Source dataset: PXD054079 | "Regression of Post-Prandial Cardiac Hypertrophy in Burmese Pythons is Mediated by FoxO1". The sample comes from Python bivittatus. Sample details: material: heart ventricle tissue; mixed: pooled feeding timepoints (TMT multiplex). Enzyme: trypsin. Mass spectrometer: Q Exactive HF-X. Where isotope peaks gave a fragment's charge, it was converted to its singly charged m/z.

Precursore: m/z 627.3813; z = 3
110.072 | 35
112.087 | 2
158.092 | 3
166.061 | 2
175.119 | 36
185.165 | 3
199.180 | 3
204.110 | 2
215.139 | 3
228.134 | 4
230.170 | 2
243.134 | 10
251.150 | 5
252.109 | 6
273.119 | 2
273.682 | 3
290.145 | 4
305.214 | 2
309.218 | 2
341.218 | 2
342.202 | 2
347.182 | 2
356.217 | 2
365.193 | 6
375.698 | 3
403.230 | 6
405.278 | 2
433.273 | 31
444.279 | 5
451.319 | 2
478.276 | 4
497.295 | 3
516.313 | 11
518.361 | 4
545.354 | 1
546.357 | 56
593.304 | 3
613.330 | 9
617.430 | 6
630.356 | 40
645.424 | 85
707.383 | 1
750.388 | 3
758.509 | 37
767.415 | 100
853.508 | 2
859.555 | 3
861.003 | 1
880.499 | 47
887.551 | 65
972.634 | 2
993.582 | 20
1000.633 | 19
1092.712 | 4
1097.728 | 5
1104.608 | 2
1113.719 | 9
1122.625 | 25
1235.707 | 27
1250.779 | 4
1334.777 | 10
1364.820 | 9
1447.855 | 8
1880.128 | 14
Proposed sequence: (tmtpro)-QLVLEILHNLIDR
P(correct): 0.99
Chemical formula: C79[13C]7H147N21[15N]2O23 | Calculated monoisotopic mass: 1879.1216 Da | Precursor error: +0.3 ppm | Backbone bonds with an ion: 12 of 12 | Source protein: Protein EFR3 homolog A (EFR3A, A0A9F5MX34) | Neutral mass: 1879.122 Da | Order not fixed by the main ion series: none
Interpreted peaks:
- 175.12: y1
- 290.15: y2
- 403.23: y3
- 516.31: y4
- 630.36: y5
- 767.42: y6
- 880.50: y7
- 993.58: y8
- 497.30: y8++
- 1122.63: y9
- 1235.71: y10
- 1334.78: y11
- 1447.86: y12
- 433.27: b1
- 546.36: b2
- 645.42: b3
- 758.51: b4
- 887.55: b5
- 1000.63: b6
- 1113.72: b7
- 1250.78: b8
- 1364.82: b9
- 853.51: b12++
- 158.09: y1-NH3
- 273.12: y2-NH3
- 613.33: y5-NH3
- 750.39: y6-NH3
- 375.70: y6-NH3++
- 1104.61: y9-H2O
- 405.28: a1
- 518.36: a2
- 617.43: a3
- 859.56: a5
- 972.63: a6
- 1880.13: p
- 215.14: internal LE-CO
- 228.13: internal NL
- 243.13: internal LE
- 251.15: internal LH
- 252.11: internal HN
- 341.22: internal NLI
- 342.20: internal VLE
- 356.22: internal LEI
- 365.19: internal LHN
- 478.28: internal ILHN
- 110.07: immonium H
- 112.09: immonium R-NH3
- 305.21: tag ion